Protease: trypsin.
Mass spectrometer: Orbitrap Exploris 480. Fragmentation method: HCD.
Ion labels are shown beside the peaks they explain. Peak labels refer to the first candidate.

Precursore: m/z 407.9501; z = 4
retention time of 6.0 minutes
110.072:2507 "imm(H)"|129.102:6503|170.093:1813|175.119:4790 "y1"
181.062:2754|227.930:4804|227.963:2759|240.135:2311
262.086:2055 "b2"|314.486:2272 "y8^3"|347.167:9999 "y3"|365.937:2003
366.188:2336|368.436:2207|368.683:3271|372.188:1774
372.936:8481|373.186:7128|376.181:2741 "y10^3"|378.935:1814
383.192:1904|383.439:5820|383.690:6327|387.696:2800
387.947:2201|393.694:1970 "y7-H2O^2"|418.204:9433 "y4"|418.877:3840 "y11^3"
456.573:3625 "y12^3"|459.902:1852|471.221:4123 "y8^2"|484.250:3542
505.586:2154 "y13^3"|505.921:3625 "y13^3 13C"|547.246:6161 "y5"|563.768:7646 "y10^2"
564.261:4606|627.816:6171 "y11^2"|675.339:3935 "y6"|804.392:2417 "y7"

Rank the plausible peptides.
  NM[+15.9949]LKGQHEKEAGDR, 0.99

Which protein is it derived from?
PC4 and SFRS1-interacting protein (Psip1, Q99JF8, Mus musculus), residues 299 to 312.

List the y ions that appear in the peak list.
y1, y3, y4, y5, y6, y7, y8, y10, y11, y12 and y13.